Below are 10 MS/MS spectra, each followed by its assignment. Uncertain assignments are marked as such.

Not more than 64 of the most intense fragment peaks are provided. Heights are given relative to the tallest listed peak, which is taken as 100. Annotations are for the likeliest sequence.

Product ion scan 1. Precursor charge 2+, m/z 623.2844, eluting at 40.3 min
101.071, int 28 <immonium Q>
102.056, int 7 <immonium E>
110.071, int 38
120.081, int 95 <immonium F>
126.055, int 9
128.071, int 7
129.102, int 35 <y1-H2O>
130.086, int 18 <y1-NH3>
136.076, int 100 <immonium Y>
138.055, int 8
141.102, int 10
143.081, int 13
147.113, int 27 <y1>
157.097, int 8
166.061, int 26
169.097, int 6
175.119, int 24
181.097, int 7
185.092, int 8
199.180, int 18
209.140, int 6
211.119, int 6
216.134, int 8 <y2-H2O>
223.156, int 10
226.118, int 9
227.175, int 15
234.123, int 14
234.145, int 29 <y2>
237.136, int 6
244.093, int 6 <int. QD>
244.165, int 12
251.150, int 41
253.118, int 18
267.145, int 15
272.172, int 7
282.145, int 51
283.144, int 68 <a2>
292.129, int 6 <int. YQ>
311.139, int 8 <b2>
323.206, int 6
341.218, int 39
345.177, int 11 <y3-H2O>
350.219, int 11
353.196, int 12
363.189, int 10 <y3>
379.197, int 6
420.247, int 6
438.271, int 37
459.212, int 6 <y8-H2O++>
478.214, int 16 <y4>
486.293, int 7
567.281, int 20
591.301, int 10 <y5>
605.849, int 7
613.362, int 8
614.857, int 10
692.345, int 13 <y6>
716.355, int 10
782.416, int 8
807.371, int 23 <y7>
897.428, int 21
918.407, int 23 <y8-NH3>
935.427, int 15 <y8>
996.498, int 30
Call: FYQDTLDESK
Confidence in the match: near certain

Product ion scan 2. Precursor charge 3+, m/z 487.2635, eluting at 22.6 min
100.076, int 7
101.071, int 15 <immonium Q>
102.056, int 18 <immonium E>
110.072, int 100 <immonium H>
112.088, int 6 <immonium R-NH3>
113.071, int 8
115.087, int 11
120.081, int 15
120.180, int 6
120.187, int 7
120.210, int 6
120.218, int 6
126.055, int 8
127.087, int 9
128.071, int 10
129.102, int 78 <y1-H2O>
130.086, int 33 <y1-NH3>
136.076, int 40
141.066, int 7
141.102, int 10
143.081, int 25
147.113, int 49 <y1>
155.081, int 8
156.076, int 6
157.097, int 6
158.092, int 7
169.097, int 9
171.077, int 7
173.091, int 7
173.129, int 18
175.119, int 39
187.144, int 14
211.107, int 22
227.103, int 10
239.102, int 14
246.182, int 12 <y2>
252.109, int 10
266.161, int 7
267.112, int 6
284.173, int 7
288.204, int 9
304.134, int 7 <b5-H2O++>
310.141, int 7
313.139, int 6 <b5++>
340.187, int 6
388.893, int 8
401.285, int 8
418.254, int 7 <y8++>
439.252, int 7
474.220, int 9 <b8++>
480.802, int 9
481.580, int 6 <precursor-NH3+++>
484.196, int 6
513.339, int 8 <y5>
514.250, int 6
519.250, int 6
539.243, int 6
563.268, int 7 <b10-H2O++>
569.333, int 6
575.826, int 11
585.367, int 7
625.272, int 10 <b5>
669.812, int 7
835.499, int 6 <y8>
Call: REDHSPPQPVAVK
Confidence in the match: likely

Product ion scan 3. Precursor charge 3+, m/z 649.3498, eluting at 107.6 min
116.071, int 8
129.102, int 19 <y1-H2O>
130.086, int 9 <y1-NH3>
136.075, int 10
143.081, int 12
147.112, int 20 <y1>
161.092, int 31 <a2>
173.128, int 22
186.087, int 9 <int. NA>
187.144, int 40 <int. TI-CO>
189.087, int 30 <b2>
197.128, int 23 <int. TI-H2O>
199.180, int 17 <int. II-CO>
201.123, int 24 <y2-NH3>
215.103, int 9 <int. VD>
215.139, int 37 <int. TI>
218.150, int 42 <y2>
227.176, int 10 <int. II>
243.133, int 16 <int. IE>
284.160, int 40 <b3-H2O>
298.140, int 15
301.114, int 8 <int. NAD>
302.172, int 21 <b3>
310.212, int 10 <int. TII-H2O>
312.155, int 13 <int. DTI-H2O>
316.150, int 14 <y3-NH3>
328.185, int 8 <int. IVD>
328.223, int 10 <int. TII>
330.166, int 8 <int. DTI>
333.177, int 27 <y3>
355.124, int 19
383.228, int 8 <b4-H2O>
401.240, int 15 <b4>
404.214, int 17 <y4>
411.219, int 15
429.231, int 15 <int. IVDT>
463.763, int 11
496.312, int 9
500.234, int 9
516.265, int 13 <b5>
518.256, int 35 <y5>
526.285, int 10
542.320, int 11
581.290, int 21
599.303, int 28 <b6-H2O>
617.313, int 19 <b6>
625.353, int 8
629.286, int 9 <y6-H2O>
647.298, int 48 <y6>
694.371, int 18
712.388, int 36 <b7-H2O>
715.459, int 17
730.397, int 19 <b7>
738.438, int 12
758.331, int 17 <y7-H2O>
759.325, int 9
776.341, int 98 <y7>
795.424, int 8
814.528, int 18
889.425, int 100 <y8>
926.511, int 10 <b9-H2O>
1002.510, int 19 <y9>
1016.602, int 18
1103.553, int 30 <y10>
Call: TSIVDTIITIIEENADAK
Confidence in the match: near certain

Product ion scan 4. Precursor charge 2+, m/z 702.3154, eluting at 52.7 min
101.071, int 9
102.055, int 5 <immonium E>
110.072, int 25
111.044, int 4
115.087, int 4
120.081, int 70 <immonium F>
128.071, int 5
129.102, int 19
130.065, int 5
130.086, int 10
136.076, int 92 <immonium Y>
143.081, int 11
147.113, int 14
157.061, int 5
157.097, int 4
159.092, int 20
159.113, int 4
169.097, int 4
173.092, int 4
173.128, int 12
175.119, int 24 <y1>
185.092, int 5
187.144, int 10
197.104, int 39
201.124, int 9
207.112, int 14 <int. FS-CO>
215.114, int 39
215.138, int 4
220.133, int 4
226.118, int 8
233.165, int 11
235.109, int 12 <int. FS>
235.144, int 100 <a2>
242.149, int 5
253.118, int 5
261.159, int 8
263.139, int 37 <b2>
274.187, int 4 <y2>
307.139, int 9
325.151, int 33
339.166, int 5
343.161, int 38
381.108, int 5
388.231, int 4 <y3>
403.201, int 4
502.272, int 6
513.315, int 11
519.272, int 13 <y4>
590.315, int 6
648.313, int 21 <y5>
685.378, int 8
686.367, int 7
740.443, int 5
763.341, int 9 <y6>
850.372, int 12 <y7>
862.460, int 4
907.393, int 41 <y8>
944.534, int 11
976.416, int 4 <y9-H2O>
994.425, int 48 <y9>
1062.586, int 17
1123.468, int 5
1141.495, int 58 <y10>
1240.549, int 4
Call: YVFSGSDEMNVR
Confidence in the match: near certain

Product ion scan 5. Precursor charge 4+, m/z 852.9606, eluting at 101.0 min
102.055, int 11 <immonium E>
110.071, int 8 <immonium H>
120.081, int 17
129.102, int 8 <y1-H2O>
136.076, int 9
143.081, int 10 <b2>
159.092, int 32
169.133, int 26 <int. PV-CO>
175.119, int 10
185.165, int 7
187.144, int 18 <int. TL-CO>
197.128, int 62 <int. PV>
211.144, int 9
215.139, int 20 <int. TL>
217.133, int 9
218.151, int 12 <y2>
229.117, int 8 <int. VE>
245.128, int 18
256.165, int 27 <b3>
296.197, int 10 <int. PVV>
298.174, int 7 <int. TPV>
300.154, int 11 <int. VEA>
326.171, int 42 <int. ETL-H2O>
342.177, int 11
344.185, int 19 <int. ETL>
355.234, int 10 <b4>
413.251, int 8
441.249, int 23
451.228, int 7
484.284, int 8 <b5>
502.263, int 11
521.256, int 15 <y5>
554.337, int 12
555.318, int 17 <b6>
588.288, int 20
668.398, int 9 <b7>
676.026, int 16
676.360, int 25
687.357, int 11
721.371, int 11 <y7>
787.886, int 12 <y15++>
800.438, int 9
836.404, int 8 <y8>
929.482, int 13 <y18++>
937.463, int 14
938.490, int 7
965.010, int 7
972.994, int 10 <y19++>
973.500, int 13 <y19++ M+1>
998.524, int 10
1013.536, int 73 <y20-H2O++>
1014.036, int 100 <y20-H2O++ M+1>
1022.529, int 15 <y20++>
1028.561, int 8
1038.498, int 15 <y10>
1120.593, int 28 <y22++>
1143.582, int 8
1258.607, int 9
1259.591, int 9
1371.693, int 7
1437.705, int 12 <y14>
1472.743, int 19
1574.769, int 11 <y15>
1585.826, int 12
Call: AALVEALGETLTPVVSVAIHGTQITTDSLSTDAK
Confidence in the match: near certain

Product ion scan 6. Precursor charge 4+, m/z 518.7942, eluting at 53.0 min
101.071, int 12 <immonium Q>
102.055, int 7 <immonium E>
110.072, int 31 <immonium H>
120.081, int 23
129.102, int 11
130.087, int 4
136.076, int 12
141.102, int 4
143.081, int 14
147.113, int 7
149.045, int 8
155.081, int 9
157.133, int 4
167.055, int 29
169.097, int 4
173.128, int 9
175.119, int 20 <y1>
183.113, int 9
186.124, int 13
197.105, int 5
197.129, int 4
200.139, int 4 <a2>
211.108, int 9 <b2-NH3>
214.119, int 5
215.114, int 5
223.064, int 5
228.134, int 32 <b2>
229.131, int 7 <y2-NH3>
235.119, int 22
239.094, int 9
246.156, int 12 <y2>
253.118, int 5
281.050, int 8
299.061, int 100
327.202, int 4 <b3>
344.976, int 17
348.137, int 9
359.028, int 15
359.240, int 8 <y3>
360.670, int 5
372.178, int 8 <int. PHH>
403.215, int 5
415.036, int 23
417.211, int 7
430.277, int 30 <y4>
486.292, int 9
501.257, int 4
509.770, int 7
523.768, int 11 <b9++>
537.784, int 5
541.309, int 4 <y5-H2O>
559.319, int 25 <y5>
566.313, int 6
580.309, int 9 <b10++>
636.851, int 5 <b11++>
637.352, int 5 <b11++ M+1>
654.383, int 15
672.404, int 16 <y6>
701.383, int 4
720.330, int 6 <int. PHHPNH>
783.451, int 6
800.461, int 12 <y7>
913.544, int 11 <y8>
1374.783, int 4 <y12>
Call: LNVPHHPNHLLQLEAIAR
Confidence in the match: near certain

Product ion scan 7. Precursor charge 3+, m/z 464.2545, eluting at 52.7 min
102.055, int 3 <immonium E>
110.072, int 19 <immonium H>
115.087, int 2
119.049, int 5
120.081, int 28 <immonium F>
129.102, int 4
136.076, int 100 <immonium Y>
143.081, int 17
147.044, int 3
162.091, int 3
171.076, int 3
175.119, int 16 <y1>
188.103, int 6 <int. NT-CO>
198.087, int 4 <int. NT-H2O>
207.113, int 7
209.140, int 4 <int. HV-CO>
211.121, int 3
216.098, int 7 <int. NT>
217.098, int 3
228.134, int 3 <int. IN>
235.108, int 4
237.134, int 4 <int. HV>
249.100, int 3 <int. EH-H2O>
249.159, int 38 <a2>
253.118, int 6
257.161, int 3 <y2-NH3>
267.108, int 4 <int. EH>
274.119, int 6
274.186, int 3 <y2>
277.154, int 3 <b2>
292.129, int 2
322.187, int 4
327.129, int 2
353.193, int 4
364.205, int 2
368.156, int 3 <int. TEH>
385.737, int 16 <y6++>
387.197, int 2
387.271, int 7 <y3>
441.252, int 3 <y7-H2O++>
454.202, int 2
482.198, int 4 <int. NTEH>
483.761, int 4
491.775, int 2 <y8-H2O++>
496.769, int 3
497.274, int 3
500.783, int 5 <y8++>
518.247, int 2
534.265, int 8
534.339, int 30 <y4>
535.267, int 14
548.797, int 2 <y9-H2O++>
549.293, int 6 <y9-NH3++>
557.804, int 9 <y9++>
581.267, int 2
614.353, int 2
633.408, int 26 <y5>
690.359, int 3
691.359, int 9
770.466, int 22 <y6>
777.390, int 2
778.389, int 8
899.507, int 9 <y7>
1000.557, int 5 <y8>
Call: YINTEHVFLVR
Confidence in the match: near certain

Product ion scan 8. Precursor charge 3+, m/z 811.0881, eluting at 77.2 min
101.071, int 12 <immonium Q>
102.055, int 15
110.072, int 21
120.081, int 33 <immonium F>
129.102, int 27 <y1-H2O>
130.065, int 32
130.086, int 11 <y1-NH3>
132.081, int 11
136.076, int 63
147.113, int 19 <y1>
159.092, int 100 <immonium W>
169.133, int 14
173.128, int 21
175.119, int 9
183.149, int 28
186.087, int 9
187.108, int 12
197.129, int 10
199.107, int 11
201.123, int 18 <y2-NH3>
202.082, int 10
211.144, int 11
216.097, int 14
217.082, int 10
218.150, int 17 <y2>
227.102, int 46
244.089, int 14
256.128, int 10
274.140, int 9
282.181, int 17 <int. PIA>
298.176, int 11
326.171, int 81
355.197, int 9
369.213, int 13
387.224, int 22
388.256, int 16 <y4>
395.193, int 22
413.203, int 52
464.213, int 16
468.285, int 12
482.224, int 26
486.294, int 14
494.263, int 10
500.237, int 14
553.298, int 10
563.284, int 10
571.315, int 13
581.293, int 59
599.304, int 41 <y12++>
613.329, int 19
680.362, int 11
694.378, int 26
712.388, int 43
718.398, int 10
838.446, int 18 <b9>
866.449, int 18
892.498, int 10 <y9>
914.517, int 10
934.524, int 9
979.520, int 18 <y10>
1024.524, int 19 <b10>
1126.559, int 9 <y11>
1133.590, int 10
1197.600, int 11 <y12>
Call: APTAIQAQGWPIAM[Oxidation]SGSNFVGIAK
Confidence in the match: very likely

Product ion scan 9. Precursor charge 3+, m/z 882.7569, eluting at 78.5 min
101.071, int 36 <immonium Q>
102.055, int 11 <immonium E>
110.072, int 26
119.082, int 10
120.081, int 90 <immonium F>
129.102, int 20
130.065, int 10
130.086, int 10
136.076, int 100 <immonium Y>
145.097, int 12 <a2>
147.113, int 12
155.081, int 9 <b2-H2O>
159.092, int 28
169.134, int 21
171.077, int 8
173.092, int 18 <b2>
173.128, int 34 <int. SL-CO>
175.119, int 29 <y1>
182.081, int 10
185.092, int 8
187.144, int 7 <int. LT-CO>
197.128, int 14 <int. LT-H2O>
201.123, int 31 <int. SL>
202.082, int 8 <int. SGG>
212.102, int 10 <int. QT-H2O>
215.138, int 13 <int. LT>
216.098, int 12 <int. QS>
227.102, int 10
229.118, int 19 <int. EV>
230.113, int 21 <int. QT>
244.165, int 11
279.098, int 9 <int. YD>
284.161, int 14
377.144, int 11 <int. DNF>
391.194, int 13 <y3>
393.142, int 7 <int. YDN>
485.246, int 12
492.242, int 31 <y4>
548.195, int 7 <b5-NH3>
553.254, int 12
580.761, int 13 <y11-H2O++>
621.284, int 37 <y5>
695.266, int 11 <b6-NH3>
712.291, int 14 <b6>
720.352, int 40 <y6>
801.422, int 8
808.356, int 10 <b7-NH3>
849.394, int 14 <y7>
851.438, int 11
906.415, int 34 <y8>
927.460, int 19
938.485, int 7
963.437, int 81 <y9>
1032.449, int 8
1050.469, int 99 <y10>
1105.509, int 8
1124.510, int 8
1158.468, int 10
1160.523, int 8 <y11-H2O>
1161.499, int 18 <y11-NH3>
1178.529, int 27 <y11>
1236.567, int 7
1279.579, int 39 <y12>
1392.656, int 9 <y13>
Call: ATYDNFLQTSLLTQSGGEVETSER
Confidence in the match: near certain

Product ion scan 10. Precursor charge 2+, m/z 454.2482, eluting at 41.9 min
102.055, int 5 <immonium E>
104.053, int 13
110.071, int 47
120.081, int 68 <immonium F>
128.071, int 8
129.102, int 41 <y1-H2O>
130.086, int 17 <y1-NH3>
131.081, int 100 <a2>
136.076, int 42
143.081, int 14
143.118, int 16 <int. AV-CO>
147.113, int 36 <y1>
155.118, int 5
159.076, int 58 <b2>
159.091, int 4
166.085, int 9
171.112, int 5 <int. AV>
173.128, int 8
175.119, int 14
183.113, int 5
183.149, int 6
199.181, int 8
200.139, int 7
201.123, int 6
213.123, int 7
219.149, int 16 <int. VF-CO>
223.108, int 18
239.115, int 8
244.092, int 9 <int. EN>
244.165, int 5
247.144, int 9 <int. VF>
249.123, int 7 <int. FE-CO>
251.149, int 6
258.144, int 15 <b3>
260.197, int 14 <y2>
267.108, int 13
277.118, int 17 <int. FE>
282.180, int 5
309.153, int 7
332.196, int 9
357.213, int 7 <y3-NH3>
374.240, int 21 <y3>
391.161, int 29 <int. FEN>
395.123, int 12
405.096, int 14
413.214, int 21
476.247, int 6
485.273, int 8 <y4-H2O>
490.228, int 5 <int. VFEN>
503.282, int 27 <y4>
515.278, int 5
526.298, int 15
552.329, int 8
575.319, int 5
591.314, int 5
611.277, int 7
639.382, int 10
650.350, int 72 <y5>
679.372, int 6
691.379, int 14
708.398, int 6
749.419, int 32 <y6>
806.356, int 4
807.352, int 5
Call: SAVFENLK
Confidence in the match: near certain

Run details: The sample originates from Drosophila melanogaster. Cleavage enzyme: trypsin. Tandem mass spectra were obtained on Q Exactive by means of HCD fragmentation.